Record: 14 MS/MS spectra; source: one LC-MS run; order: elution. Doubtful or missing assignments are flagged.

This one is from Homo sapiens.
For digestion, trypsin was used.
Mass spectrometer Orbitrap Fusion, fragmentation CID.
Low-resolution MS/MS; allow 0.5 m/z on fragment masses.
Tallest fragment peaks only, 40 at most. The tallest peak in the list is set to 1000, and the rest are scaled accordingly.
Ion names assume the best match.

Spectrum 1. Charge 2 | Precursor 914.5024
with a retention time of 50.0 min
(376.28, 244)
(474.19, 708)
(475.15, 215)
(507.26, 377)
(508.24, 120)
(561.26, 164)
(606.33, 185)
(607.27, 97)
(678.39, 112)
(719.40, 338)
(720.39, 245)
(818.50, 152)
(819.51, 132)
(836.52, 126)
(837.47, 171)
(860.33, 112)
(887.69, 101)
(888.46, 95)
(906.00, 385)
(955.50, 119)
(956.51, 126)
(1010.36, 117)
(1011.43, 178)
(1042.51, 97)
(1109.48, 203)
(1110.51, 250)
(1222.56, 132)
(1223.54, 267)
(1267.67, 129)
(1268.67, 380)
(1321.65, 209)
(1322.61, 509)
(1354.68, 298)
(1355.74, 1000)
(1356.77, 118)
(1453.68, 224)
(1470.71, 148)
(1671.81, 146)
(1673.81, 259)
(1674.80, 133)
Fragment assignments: 376.28 -> y1, 507.26 -> y2, 606.33 -> y3, 719.40 -> y4, 818.50 -> y5, 955.50 -> y6, 1042.51 -> y7, 1267.67 -> y9, 1354.68 -> y10, 678.39 -> y10(2+), 474.19 -> b2, 561.26 -> b3, 1010.36 -> b7, 1109.48 -> b8, 1222.56 -> b9, 1321.65 -> b10, 906.00 -> p-H2O(2+), 475.15 -> b2 isotope, 508.24 -> y2 isotope, 607.27 -> y3 isotope
Candidate peptides:
  [TMT6plex]-EDSPQSHVLVMK[TMT6plex] (99%)
PTMs: a TMT 6/10/11-plex tag on the N-terminus and a TMT 6/10/11-plex tag on K12
Molecular formula: C74[13C]8H136N18[15N]2O24S
Error: -3.5 ppm
Bond coverage: 9 of 11
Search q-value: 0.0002

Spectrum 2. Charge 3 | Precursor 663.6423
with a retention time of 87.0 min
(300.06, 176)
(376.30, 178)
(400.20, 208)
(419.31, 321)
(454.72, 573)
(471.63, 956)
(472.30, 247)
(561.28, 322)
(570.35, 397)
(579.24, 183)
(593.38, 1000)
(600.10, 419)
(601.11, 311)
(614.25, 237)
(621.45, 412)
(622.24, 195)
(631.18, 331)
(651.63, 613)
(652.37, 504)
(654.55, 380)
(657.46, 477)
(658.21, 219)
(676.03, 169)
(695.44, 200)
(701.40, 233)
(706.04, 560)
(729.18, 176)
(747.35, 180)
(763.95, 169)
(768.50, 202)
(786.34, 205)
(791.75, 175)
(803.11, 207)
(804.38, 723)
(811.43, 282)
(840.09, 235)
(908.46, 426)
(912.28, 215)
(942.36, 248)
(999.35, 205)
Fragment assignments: 561.28 -> y4, 747.35 -> y6, 804.38 -> y7, 999.35 -> b6, 593.38 -> b7(2+), 706.04 -> b10-H2O(2+)
Candidate peptides:
  [TMT6plex]-YC[Carbamidomethyl]AFNNWGSVEEQR (90%)
PTMs: a TMT 6/10/11-plex tag on the N-terminus and carbamidomethylation on C2
Molecular formula: C84[13C]4H126N23[15N]O27S
Error: +0.1 ppm
Bond coverage: 4 of 13
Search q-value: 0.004

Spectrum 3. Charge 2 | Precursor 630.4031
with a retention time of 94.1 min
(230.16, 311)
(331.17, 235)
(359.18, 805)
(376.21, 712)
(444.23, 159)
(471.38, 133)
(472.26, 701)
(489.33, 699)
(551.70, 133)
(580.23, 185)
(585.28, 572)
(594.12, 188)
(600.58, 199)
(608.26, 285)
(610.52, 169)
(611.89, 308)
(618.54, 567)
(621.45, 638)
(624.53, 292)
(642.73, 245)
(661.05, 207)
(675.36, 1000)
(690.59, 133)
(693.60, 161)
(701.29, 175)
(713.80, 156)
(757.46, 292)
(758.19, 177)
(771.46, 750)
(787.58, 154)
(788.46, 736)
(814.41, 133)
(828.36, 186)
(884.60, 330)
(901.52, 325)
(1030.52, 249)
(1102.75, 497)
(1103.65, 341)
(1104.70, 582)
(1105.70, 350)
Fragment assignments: 376.21 -> y1, 489.33 -> y2, 618.54 -> y3, 675.36 -> y4, 788.46 -> y5, 901.52 -> y6, 359.18 -> b1, 472.26 -> b2, 585.28 -> b3, 771.46 -> b5, 884.60 -> b6, 471.38 -> y2-H2O, 331.17 -> a1, 444.23 -> a2, 621.45 -> p-H2O(2+)
Candidate peptides:
  [TMT6plex]-EILGEIK[TMT6plex] (90%)
  [TMT6plex]-ELLGEIK[TMT6plex] (10%)
I/L variants: identical fragment masses.
PTMs: a TMT 6/10/11-plex tag on the N-terminus and a TMT 6/10/11-plex tag on K7
Molecular formula: C52[13C]8H104N10[15N]2O16
Error: +1.1 ppm
Bond coverage: 6 of 6
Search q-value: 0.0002

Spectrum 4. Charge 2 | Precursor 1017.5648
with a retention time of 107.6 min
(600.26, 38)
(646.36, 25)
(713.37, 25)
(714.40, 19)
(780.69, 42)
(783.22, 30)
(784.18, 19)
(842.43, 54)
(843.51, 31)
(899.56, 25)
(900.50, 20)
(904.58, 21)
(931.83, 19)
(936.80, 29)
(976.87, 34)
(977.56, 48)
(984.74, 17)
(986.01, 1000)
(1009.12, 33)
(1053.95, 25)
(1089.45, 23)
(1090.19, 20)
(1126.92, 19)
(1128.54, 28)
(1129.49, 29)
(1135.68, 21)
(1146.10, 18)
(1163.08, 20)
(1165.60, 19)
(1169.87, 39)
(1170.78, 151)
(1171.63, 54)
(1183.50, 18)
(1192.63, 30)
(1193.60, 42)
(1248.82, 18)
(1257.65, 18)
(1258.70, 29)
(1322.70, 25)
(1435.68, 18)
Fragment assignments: 1135.68 -> y8, 1192.63 -> y9, 600.26 -> b3, 713.37 -> b4, 842.43 -> b5, 899.56 -> b6, 843.51 -> b5 isotope
Candidate peptides:
  [TMT6plex]-LQEIEGPSVSIM[Oxidation]EK[TMT6plex] (90%)
PTMs: a TMT 6/10/11-plex tag on the N-terminus, oxidation on M12 and a TMT 6/10/11-plex tag on K14
Molecular formula: C83[13C]8H154N18[15N]2O29S
Error: +1.5 ppm
Bond coverage: 4 of 13
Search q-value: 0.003

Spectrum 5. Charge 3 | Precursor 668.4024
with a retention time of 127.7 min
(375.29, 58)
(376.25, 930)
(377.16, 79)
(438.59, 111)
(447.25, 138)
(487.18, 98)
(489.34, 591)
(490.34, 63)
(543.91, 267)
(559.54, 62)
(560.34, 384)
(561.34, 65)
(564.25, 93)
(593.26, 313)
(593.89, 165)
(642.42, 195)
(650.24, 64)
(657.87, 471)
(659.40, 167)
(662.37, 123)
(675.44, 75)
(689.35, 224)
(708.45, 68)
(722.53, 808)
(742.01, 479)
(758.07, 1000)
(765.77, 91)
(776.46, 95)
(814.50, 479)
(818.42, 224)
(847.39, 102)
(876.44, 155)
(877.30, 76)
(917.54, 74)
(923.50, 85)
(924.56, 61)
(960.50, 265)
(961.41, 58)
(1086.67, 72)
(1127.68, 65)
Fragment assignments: 376.25 -> y1, 489.34 -> y2, 560.34 -> y3, 689.35 -> y4, 818.42 -> y5, 917.54 -> y6, 1127.68 -> y8, 564.25 -> y8(2+), 876.44 -> b5, 438.59 -> b5(2+), 487.18 -> b6(2+), 1086.67 -> b7, 543.91 -> b7(2+), 593.26 -> b8(2+), 657.87 -> b9(2+), 722.53 -> b10(2+), 758.07 -> b11(2+), 814.50 -> b12(2+), 662.37 -> p-H2O(3+), 377.16 -> y1 isotope, 490.34 -> y2 isotope, 561.34 -> y3 isotope, 877.30 -> b5 isotope
Candidate peptides:
  [TMT6plex]-RVEYVPLVEEALK[TMT6plex] (99%)
PTMs: a TMT 6/10/11-plex tag on the N-terminus and a TMT 6/10/11-plex tag on K13
Molecular formula: C87[13C]8H157N19[15N]2O25
Error: -0.7 ppm
Bond coverage: 8 of 12
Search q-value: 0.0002

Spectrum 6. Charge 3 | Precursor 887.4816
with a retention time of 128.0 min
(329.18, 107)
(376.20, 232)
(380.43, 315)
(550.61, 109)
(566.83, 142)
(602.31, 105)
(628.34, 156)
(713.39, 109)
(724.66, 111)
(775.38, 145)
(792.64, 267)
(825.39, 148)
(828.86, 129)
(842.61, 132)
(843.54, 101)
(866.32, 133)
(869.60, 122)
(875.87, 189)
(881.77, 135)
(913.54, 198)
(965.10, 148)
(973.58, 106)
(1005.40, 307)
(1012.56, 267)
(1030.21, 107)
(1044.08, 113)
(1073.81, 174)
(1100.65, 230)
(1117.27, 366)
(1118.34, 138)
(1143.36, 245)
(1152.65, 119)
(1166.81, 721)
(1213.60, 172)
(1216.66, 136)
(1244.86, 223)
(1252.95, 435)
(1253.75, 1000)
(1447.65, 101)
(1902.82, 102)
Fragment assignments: 376.20 -> y1, 380.43 -> y4(2+), 566.83 -> y7(2+), 1447.65 -> y9, 724.66 -> y9(2+), 973.58 -> y13(2+), 1030.21 -> y14(2+), 1073.81 -> y15(2+), 1117.27 -> y16(2+), 1166.81 -> y17(2+), 329.18 -> b1, 602.31 -> b4, 1100.65 -> b8, 1213.60 -> b9, 1143.36 -> b17(2+), 628.34 -> y3-H2O, 825.39 -> b6-H2O, 881.77 -> p-H2O(3+)
Candidate peptides:
  [TMT6plex]-VVSSLQQEIWEEEDLNRK[TMT6plex] (99%)
PTMs: a TMT 6/10/11-plex tag on the N-terminus and a TMT 6/10/11-plex tag on K18
Molecular formula: C111[13C]8H192N28[15N]2O38
Error: +0.3 ppm
Bond coverage: 10 of 17
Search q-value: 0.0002

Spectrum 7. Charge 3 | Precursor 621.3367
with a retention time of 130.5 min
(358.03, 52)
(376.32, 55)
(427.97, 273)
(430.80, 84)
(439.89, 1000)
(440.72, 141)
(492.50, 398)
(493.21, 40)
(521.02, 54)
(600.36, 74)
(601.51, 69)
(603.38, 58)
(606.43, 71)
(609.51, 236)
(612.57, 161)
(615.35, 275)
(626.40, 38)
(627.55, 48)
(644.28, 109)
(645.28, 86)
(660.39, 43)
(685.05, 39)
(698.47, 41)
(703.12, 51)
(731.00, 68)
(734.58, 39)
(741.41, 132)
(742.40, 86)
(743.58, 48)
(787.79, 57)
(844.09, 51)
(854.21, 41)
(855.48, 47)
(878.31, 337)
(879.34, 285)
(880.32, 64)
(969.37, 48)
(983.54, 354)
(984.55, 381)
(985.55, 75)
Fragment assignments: 439.89 -> y7(2+), 644.28 -> b4, 741.41 -> b5, 983.54 -> b7, 492.50 -> b7(2+), 626.40 -> b4-H2O, 615.35 -> p-H2O(3+)
Candidate peptides:
  [TMT6plex]-NTQAPLELMAEFLR (60%)
  [TMT6plex]-AILVDLEPGTM[Oxidation]DSVR isolated at M+1 (10%)
The fragments do not clearly separate these candidates.

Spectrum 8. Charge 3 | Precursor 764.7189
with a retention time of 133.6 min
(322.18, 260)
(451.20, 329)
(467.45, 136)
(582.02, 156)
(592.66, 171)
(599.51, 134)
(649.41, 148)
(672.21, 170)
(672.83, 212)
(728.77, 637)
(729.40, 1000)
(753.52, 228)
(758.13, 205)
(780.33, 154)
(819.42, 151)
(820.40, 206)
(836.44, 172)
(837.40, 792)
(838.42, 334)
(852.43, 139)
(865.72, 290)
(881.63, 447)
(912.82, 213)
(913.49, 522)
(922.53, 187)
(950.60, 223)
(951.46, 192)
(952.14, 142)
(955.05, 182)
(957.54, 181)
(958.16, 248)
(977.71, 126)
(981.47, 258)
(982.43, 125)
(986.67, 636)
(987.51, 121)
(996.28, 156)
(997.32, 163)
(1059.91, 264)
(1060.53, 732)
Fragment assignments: 322.18 -> y2, 836.44 -> y7, 996.28 -> y8, 592.66 -> b9(2+), 728.77 -> b11(2+), 950.60 -> b15(2+), 1059.91 -> b17(2+), 819.42 -> y7-NH3, 922.53 -> b7-NH3
Candidate peptides:
  [TMT6plex]-LLQLGQGDELC[Carbamidomethyl]GQEEAFR (60%)

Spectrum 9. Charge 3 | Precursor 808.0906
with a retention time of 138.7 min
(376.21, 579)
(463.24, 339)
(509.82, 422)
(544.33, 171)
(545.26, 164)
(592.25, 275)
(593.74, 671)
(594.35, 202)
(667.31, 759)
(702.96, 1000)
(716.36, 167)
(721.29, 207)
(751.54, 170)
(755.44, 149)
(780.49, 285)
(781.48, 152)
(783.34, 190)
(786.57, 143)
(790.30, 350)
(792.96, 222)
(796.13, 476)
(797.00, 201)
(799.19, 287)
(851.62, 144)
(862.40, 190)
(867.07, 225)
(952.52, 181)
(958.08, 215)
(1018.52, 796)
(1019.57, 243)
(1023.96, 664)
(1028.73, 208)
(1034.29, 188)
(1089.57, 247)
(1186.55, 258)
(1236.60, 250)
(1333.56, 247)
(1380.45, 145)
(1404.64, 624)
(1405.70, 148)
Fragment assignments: 376.21 -> y1, 463.24 -> y2, 592.25 -> y3, 721.29 -> y4, 1018.52 -> y7, 509.82 -> y7(2+), 1089.57 -> y8, 1236.60 -> y9, 862.40 -> b6, 1186.55 -> b9, 593.74 -> b9(2+), 1333.56 -> b10, 667.31 -> b10(2+), 1404.64 -> b11, 702.96 -> b11(2+), 751.54 -> b12(2+), 851.62 -> b14(2+), 1023.96 -> b17(2+), 1019.57 -> y7 isotope, 1405.70 -> b11 isotope
Candidate peptides:
  [TMT6plex]-TVMDEGPQVFAPLSEESK[TMT6plex] (90%)
PTMs: a TMT 6/10/11-plex tag on the N-terminus and a TMT 6/10/11-plex tag on K18
Molecular formula: C101[13C]8H174N22[15N]2O35S
Error: -0.1 ppm
Bond coverage: 9 of 17
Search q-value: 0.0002

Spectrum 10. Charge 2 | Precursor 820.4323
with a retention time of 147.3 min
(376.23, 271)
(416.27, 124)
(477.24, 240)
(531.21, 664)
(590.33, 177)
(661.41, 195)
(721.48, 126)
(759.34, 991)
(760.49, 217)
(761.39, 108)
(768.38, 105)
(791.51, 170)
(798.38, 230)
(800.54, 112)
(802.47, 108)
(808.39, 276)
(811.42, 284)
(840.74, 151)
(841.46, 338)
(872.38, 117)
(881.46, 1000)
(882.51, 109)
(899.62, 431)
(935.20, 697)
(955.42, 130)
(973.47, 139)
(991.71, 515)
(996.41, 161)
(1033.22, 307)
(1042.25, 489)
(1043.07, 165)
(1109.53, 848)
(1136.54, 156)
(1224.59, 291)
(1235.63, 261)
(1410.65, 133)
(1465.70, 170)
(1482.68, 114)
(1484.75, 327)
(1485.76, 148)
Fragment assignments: 768.38 -> y6, 881.46 -> y7, 996.41 -> y8, 1109.53 -> y9, 1224.59 -> y10, 416.27 -> b1, 531.21 -> b2, 759.34 -> b4, 872.38 -> b5, 973.47 -> b6, 1136.54 -> b7, 1235.63 -> b8, 1465.70 -> b10, 955.42 -> b6-H2O, 811.42 -> p-H2O(2+), 760.49 -> b4 isotope, 882.51 -> y7 isotope
Candidate peptides:
  [TMT6plex]-WDLDLTYVTER (99%)
PTMs: a TMT 6/10/11-plex tag on the N-terminus
Molecular formula: C72[13C]4H115N16[15N]O23
Error: +2.7 ppm
Bond coverage: 9 of 10
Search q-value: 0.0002

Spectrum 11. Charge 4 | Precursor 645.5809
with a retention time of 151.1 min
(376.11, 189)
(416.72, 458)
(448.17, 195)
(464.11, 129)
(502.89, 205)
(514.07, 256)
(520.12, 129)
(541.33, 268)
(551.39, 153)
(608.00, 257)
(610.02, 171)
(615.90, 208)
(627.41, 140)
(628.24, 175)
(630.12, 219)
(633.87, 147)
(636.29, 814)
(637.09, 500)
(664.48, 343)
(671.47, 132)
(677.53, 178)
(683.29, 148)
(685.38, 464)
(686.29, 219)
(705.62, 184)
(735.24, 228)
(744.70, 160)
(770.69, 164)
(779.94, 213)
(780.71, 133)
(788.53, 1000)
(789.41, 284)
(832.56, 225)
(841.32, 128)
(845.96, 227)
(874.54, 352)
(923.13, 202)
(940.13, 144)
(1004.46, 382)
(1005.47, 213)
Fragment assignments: 448.17 -> y4, 636.29 -> y6, 735.24 -> y7, 683.29 -> y12(2+), 788.53 -> y14(2+), 845.96 -> y15(2+), 874.54 -> y16(2+), 541.33 -> b3, 628.24 -> b4, 685.38 -> b5, 832.56 -> b6, 416.72 -> b6(2+), 1004.46 -> b8, 664.48 -> b11(2+), 744.70 -> b12(2+), 923.13 -> b15(2+), 686.29 -> b5 isotope, 1005.47 -> b8 isotope
Candidate peptides:
  [TMT6plex]-VVISGFGDPLIC[Carbamidomethyl]DNQVSTGDTR (90%)
PTMs: a TMT 6/10/11-plex tag on the N-terminus and carbamidomethylation on C12
Molecular formula: C107[13C]4H180N29[15N]O38S
Error: +1.7 ppm
Bond coverage: 12 of 21
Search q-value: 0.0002

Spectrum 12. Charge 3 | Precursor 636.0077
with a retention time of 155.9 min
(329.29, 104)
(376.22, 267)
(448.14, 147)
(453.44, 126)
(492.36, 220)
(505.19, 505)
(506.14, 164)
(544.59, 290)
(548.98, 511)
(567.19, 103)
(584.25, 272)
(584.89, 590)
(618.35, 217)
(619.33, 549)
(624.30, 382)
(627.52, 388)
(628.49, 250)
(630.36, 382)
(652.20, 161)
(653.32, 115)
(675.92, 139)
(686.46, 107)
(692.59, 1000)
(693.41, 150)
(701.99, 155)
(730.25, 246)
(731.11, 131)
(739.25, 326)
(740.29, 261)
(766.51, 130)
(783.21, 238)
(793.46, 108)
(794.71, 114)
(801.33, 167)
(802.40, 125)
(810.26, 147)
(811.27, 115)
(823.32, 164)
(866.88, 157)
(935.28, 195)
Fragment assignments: 448.14 -> y4, 505.19 -> y5, 652.20 -> y6, 739.25 -> y7, 810.26 -> y8, 329.29 -> b1, 548.98 -> b8(2+), 627.52 -> b10(2+), 794.71 -> b13(2+), 823.32 -> b14(2+), 692.59 -> b11-H2O(2+), 584.25 -> y11(2+) or b9(2+), 630.36 -> p-H2O(3+), 506.14 -> y5 isotope
Candidate peptides:
  [TMT6plex]-VPLTVDEIASFGEGSR (90%)
PTMs: a TMT 6/10/11-plex tag on the N-terminus
Molecular formula: C81[13C]4H137N20[15N]O28
Error: -1.8 ppm
Bond coverage: 8 of 15
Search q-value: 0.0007

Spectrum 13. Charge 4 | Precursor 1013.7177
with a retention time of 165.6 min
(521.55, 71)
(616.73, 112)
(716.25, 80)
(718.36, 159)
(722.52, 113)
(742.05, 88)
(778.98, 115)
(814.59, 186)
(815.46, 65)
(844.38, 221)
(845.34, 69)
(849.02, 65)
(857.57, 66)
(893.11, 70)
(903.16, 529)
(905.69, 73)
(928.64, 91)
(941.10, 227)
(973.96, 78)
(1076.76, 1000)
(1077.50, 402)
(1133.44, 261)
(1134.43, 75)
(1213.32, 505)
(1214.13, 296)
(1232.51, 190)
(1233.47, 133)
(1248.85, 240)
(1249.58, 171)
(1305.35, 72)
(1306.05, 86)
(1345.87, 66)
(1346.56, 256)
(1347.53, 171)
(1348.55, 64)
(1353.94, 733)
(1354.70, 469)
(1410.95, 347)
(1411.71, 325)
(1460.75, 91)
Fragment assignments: 742.05 -> y14(2+), 857.57 -> y16(2+), 893.11 -> y17(2+), 928.64 -> y18(2+), 1076.76 -> y21(2+), 718.36 -> y21(3+), 1213.32 -> y23(2+), 1248.85 -> y24(2+), 1305.35 -> y25(2+), 1353.94 -> y26(2+), 903.16 -> y26(3+), 1410.95 -> y27(2+), 941.10 -> y27(3+), 973.96 -> y28(3+), 716.25 -> b5, 844.38 -> b7, 1133.44 -> b9, 1232.51 -> b10, 616.73 -> b10(2+), 1346.56 -> b11, 722.52 -> b12(2+), 778.98 -> b13(2+), 814.59 -> b14(2+), 845.34 -> b7 isotope, 1233.47 -> b10 isotope, 1347.53 -> b11 isotope
Candidate peptides:
  [TMT6plex]-GDQDAGAC[Carbamidomethyl]EVNPLAC[Carbamidomethyl]LPQAAAC[Carbamidomethyl]APDLPAFSHGGFSHN (90%)
PTMs: a TMT 6/10/11-plex tag on the N-terminus, carbamidomethylation on C8, carbamidomethylation on C15 and carbamidomethylation on C22
Molecular formula: C169[13C]4H260N49[15N]O57S3
Error: +4.1 ppm
Bond coverage: 13 of 36
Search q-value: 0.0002

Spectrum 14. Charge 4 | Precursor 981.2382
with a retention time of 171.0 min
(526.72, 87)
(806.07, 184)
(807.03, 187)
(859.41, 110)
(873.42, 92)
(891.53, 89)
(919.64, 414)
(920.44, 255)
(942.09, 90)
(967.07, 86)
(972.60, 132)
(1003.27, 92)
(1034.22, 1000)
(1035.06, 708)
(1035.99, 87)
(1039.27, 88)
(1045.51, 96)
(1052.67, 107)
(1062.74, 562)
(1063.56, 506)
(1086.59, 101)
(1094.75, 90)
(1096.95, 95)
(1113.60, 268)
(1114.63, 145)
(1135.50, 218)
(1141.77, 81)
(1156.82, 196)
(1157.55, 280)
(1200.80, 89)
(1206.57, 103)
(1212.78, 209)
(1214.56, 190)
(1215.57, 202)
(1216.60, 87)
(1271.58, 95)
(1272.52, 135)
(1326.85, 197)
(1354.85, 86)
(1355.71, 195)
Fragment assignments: 859.41 -> y7, 1215.57 -> y10, 942.09 -> y17(2+), 1034.22 -> y19(2+), 1062.74 -> y20(2+), 1156.82 -> y22(2+), 1354.85 -> y26(2+), 873.42 -> b6, 972.60 -> b7, 1086.59 -> b8, 1214.56 -> b10, 1271.58 -> b11, 806.07 -> b14(2+), 1216.60 -> y10 isotope
Candidate peptides:
  [TMT6plex]-FPGDQVVNGAGPELSTGPSPGSPTLDIDQSIEQLNR (90%)
PTMs: a TMT 6/10/11-plex tag on the N-terminus
Molecular formula: C166[13C]4H270N45[15N]O60
Error: -9.1 ppm
Bond coverage: 11 of 35
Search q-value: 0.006